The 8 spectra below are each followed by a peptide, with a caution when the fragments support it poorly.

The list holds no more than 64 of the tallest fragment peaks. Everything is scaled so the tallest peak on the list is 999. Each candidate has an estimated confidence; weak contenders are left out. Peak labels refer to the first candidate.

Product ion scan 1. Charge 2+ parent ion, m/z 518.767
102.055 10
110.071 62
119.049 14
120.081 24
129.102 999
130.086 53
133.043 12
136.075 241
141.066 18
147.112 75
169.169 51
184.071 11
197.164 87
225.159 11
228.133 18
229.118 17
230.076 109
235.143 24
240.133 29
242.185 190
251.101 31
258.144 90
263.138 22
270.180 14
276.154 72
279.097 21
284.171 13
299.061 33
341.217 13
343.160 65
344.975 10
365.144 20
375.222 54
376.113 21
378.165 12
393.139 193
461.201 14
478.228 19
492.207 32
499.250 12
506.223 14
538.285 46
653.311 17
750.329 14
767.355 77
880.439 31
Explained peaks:
| m/z | ion |
|---|---|
| 129.102 | a1+ |
| 136.075 | immonium Y |
| 393.139 | int NDY |
| 242.185 | a2+ |
| 230.076 | int ND |
| 258.144 | y2-H2O+ |
| 767.355 | y6+ |
| 147.112 | y1+ |
| 276.154 | y2+ |
| 343.160 | int IND |
| 375.222 | y3+ |
| 130.086 | y1-NH3+ |
| 538.285 | y4+ |
| 492.207 | int NDYV |
| 880.439 | y7+ |
| 251.101 | int DY-CO |
| 235.143 | int YV-CO |
| 263.138 | int YV |
| 279.097 | int DY |
| 228.133 | int IN |
| 653.311 | y5+ |
| 229.118 | int VE |
| 506.223 | int INDY |
| 750.329 | y6-NH3+ |
| 270.180 | b2+ |
| 378.165 | int DYV |
| 499.250 | b4+ |
| 102.055 | immonium E |
Shortlist:
* (cam)-VINDYVEK	90%
Share of listed intensity explained: 85%
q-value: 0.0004
Measured neutral mass: 1035.519 Da

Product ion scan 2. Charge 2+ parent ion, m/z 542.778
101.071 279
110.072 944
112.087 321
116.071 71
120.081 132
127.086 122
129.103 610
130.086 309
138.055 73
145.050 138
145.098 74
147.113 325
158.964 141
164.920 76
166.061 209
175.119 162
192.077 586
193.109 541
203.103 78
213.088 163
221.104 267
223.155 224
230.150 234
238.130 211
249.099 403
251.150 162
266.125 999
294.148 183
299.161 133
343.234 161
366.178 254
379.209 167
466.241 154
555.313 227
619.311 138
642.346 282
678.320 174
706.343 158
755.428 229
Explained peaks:
| m/z | ion |
|---|---|
| 266.125 | b2+ |
| 110.072 | immonium H |
| 129.103 | y1-H2O+ |
| 147.113 | y1+ |
| 130.086 | y1-NH3+ |
| 642.346 | y6-CH4SO+ |
| 101.071 | a1+ |
| 230.150 | y2-CH4SO+ |
| 755.428 | y7-CH4SO+ |
| 555.313 | y5-CH4SO+ |
| 238.130 | a2+ |
| 294.148 | y2+ |
| 678.320 | b6+ |
| 379.209 | b3+ |
| 343.234 | y3-CH4SO+ |
| 706.343 | y6+ |
| 466.241 | b4+ |
| 619.311 | y5+ |
Shortlist:
* (cam)-AHLSPDLM(ox)K	50%
* AH(cam)LSPDLM(ox)K	20%
Measured neutral mass: 1083.541 Da

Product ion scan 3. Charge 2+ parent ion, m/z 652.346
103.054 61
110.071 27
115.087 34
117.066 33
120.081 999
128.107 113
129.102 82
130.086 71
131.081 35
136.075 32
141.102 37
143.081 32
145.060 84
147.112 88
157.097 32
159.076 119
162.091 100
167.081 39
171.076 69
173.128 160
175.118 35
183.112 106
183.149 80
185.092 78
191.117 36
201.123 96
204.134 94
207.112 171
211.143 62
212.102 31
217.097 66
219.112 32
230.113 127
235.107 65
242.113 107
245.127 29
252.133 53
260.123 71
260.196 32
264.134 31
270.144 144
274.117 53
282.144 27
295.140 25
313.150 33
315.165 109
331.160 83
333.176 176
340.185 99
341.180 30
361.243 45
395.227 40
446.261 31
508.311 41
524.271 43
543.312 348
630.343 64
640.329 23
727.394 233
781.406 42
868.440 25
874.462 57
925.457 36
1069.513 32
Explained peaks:
| m/z | ion |
|---|---|
| 120.081 | immonium F |
| 543.312 | y4+ |
| 727.394 | y6+ |
| 333.176 | y2+ |
| 173.128 | a2+ |
| 270.144 | b3-H2O+ |
| 230.113 | int SAA |
| 159.076 | int SA |
| 315.165 | y2-H2O+ |
| 242.113 | int TSA-H2O |
| 183.112 | b2-H2O+ |
| 201.123 | b2+ |
| 147.112 | y1+ |
| 331.160 | int TSAA |
| 129.102 | y1-H2O+ |
| 183.149 | int PI-CO |
| 185.092 | int PS |
| 260.123 | int TSA |
| 130.086 | y1-NH3+ |
| 630.343 | y5+ |
| 211.143 | int PI |
| 874.462 | y7+ |
| 395.227 | int PSPI |
| 167.081 | int PS-H2O |
| 191.117 | int AF-CO |
| 131.081 | int SA-CO |
| 115.087 | int AA-CO |
| 157.097 | int PS-CO |
| 219.112 | int AF |
| 143.081 | int AA |
| 212.102 | int SAA-H2O |
| 446.261 | y3+ |
| 264.134 | int PSP-H2O |
| 341.180 | b4-H2O+ |
| 245.127 | int FP |
| 282.144 | int PSP |
Shortlist:
* VTSAAFPSPIE(cam)K	75%
Measured neutral mass: 1302.677 Da

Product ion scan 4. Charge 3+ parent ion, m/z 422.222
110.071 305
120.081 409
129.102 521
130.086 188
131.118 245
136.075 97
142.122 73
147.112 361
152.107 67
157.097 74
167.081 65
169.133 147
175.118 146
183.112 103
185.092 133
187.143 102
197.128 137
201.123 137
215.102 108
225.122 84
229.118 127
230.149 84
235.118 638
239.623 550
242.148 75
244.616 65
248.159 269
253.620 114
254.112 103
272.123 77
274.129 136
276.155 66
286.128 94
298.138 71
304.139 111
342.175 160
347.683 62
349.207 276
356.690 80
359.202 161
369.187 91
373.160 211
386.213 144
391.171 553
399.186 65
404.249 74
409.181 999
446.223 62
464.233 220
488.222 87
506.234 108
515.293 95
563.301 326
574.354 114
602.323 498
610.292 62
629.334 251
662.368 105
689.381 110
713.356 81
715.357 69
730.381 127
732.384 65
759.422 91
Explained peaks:
| m/z | ion |
|---|---|
| 409.181 | b4+ |
| 235.118 | b2+ |
| 391.171 | b4-H2O+ |
| 129.102 | y1-H2O+ |
| 147.112 | y1+ |
| 563.301 | y5+ |
| 110.071 | immonium H |
| 349.207 | y3+ |
| 248.159 | y2+ |
| 464.233 | y4+ |
| 130.086 | y1-NH3+ |
| 169.133 | int PV-CO |
| 197.128 | int PV |
| 185.092 | int PS |
| 253.620 | b5++ |
| 304.139 | b3-H2O+ |
| 215.102 | int VD |
| 506.234 | b5+ |
| 662.368 | y6+ |
| 254.112 | int PSS-H2O |
| 759.422 | y7+ |
| 488.222 | b5-H2O+ |
| 230.149 | y2-H2O+ |
| 272.123 | int PSS |
| 157.097 | int PS-CO |
| 167.081 | int PS-H2O |
| 244.616 | b5-H2O++ |
| 446.223 | y4-H2O+ |
Shortlist:
* HPSSPPVVDTTK	99%
Share of listed intensity explained: 55%
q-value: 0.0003
Measured neutral mass: 1263.644 Da
Peptide ends: one end was not made by the enzyme

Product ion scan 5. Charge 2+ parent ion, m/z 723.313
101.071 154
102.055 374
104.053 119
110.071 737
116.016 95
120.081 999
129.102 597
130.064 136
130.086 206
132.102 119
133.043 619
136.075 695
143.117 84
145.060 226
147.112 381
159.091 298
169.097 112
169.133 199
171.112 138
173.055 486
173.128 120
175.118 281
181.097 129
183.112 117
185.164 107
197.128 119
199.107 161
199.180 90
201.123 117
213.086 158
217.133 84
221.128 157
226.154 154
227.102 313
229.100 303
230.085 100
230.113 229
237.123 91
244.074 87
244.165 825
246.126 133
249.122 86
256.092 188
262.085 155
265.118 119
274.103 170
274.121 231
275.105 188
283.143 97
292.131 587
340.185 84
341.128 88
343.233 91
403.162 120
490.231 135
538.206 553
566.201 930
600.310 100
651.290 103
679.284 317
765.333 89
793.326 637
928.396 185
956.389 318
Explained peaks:
| m/z | ion |
|---|---|
| 566.201 | b5+ |
| 110.071 | immonium H |
| 136.075 | immonium Y |
| 793.326 | b7+ |
| 133.043 | immonium C(cam) |
| 292.131 | y2+ |
| 538.206 | a5+ |
| 956.389 | b8+ |
| 679.284 | b6+ |
| 229.100 | a2+ |
| 274.121 | y2-H2O+ |
| 928.396 | a8+ |
| 490.231 | y4+ |
| 132.102 | y1+ |
| 651.290 | a6+ |
| 116.016 | a1+ |
| 765.333 | a7+ |
Shortlist:
* C(pyrocam)IDGHINYPTC(cam)L	65%
Measured neutral mass: 1444.611 Da

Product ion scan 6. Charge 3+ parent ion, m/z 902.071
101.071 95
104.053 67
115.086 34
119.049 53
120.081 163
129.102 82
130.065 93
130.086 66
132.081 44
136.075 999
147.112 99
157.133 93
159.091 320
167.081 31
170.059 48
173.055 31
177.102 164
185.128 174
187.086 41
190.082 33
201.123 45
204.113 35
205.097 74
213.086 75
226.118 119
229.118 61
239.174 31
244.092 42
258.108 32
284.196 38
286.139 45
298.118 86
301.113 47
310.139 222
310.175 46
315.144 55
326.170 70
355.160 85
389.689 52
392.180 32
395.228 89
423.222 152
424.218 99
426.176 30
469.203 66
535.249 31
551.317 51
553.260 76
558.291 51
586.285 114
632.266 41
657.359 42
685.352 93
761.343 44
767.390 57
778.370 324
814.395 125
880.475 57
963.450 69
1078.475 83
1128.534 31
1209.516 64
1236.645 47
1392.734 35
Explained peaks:
| m/z | ion |
|---|---|
| 136.075 | immonium Y |
| 778.370 | y6+ |
| 159.091 | immonium W |
| 310.139 | int PPD |
| 177.102 | a2+ |
| 120.081 | immonium F |
| 423.222 | int PPDI |
| 226.118 | int QP |
| 586.285 | int PPDIY |
| 424.218 | y3+ |
| 147.112 | y1+ |
| 101.071 | immonium Q |
| 355.160 | int PQE |
| 129.102 | y1-H2O+ |
| 553.260 | y4+ |
| 213.086 | int PD |
| 205.097 | b2+ |
| 326.170 | int PDI |
| 963.450 | y8+ |
| 104.053 | immonium M |
| 130.086 | y1-NH3+ |
| 469.203 | int PQEN |
| 229.118 | int DI |
| 389.689 | y6++ |
| 310.175 | y2+ |
| 201.123 | int DI-CO |
| 761.343 | y12++ |
| 244.092 | int EN |
| 632.266 | int PQENY |
| 187.086 | b2-H2O+ |
| 392.180 | int DIY |
| 258.108 | int QE |
| 535.249 | y4-H2O+ |
Shortlist:
* GFYPPDIYTEWKM(ox)N(-nh3)GQPQENYK	35%
Measured neutral mass: 2703.191 Da

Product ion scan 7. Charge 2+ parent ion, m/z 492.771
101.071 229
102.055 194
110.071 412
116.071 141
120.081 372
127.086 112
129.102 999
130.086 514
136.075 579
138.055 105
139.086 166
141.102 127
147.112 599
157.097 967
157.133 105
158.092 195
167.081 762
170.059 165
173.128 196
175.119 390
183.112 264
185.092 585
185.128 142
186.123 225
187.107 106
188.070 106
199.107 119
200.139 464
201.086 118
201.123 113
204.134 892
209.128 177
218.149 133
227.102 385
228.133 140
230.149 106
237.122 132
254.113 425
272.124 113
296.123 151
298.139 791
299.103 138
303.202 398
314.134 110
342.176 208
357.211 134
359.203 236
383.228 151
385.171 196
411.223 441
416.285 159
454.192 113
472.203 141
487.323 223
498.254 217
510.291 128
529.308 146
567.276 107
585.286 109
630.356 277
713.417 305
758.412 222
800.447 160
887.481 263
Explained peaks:
| m/z | ion |
|---|---|
| 129.102 | y1-H2O+ |
| 157.097 | a2+ |
| 204.134 | y2+ |
| 298.139 | int PEA |
| 167.081 | b2-H2O+ |
| 147.112 | y1+ |
| 185.092 | b2+ |
| 130.086 | y1-NH3+ |
| 411.223 | int PEAL |
| 254.113 | b3-H2O+ |
| 303.202 | y3+ |
| 713.417 | y7+ |
| 887.481 | y9+ |
| 186.123 | y2-H2O+ |
| 487.323 | y5+ |
| 385.171 | int SPEA |
| 102.055 | immonium E |
| 800.447 | y8+ |
| 416.285 | y4+ |
| 296.123 | int SPE-H2O |
| 357.211 | y7++ |
| 510.291 | int PEALV |
| 272.124 | b3+ |
| 314.134 | int SPE |
| 187.107 | y2-NH3+ |
Shortlist:
* PSSPEALVGK	99%
Share of listed intensity explained: 56%
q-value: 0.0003
Measured neutral mass: 983.527 Da

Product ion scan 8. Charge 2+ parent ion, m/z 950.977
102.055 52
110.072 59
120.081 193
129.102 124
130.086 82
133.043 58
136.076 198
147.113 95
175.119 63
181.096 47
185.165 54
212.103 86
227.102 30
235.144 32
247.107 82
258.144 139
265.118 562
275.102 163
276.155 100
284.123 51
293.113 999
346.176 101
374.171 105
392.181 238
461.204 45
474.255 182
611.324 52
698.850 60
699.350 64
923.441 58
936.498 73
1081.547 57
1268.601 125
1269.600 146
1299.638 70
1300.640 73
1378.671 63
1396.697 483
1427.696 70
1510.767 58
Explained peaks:
| m/z | ion |
|---|---|
| 293.113 | b2+ |
| 265.118 | a2+ |
| 1396.697 | y12+ |
| 392.181 | b3+ |
| 136.076 | immonium Y |
| 120.081 | immonium F |
| 474.255 | y4+ |
| 275.102 | b2-H2O+ |
| 258.144 | y2-H2O+ |
| 129.102 | y1-H2O+ |
| 374.171 | b3-H2O+ |
| 276.155 | y2+ |
| 147.113 | y1+ |
| 130.086 | y1-NH3+ |
| 936.498 | y8+ |
| 1300.640 | y11+ M+1 |
| 1299.638 | y11+ |
| 1427.696 | b12+ |
| 699.350 | y12++ M+1 |
| 698.850 | y12++ |
| 102.055 | a1+ |
| 461.204 | int PSFE |
Shortlist:
* EYVLPSFEVLVEPTEK, carrying a sodium ion in place of a proton (+21.982 Da) at an undetermined site	90%
Measured neutral mass: 1899.939 Da

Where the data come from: Organism: Rattus norvegicus. The study defines the protein composition of scent marks deposited by female rats and compares it with voided urine and clitoral gland extracts to identify the tissue origin of scent proteins. Samples come from Brown Norway and Wistar Han laboratory females and from wild-caught females, and were analysed by label-free quantitative proteomics. Protease: trypsin.